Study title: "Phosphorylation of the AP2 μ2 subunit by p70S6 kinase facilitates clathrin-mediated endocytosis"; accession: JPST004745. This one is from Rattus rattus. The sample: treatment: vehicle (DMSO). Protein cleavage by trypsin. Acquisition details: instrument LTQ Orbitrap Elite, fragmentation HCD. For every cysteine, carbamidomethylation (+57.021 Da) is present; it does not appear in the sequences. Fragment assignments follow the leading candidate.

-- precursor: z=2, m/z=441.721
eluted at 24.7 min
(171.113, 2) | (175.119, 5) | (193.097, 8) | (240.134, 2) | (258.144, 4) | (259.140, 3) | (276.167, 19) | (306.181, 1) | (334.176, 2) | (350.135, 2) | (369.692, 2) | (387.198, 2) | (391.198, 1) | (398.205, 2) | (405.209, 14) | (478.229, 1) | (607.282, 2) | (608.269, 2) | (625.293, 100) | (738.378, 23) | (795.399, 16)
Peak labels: none made
Rank 1: no confident match